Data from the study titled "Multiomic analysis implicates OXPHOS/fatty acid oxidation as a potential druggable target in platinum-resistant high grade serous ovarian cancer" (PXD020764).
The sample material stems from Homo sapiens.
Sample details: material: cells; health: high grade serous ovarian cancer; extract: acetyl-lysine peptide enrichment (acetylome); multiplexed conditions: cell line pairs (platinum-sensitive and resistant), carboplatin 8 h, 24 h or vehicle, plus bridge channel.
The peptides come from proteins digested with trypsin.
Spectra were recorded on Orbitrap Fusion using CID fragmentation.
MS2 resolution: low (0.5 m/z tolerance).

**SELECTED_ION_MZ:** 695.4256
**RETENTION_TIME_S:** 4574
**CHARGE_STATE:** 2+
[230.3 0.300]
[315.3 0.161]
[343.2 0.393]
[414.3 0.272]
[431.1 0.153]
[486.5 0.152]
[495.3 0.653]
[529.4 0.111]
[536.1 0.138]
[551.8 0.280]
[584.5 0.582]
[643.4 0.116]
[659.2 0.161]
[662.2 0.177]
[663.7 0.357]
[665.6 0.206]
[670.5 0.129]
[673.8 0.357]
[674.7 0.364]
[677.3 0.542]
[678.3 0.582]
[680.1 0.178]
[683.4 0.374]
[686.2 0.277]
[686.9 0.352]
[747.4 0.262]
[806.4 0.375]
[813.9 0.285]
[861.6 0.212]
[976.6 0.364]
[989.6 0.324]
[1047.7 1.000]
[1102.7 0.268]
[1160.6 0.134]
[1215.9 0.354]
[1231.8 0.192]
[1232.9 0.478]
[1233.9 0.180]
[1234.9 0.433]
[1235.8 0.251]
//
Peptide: [+229.1629]-LAK[+42.0106]YNQLLR
Match probability: 0.99
PTMs: a TMT 6/10/11-plex tag on the N-terminus and acetylation on K3 | Elemental formula: C61[13C]4H109N16[15N]O16 | Calculated mass: 1388.8343 Da | Precursor mass error: +1.7 ppm | Explained intensity: 45% | Backbone bonds with an ion: 7 of 8 | Source protein: Alpha-enolase (ENO1, P06733) | Protein positions: 404-412 | Precursor neutral mass: 1388.837 Da | Stretches of unproven order: L8-R9
Marked peaks: 315.3 a1; 343.2 b1; 414.3 b2; 495.3 b6 2+; 529.4 y4; 551.8 b7 2+; 584.5 b3; 643.4 y5; 686.2 parent-H2O 2+; 747.4 b4; 806.4 y6; 861.6 b5; 976.6 y7; 989.6 b6; 1047.7 y8; 1102.7 b7